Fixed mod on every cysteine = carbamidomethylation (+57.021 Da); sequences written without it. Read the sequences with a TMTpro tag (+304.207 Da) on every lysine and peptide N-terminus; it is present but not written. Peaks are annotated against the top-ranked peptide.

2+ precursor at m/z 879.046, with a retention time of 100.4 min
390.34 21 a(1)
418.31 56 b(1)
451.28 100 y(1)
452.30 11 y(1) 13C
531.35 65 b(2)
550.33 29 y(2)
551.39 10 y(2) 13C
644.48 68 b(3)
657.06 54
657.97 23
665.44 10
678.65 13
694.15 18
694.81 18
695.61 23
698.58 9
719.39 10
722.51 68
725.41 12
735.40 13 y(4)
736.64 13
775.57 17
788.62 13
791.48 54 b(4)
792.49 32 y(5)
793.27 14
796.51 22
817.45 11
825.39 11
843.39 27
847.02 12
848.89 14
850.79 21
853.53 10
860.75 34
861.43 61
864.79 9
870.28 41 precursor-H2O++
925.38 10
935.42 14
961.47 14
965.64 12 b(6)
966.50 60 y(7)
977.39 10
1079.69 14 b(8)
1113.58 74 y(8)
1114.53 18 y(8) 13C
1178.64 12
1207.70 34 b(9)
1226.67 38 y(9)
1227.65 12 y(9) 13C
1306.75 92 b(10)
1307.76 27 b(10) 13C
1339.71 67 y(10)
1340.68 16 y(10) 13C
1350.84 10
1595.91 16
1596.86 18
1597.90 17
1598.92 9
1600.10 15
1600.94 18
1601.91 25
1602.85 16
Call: IIIFSSGGQVK [very strong]
Modifications: only the fixed ones; Chemical formula: C69[13C]14H139N15[15N]4O21; Monoisotopic mass: 1756.0744 Da; Backbone bonds with an ion: 9 of 10; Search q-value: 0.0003; Neutral mass: 1756.077 Da; Order not shown by the fragments: none

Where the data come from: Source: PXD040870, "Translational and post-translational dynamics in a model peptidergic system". Taxonomy: Rattus norvegicus. Proteome and phosphoproteome of rat supraoptic nucleus (neuronal cell bodies) and neurointermediate lobe (axonal terminals) were compared between control rats and rats water-deprived for 48 hours. Samples were TMTpro 16-plex labelled, pooled and fractionated by high pH reversed-phase chromatography before LC-MS/MS. Enzyme used for proteolysis: trypsin. Data were collected with CID fragmentation on Orbitrap Fusion Lumos. Fragment masses are of low resolution, good to about 0.5 m/z.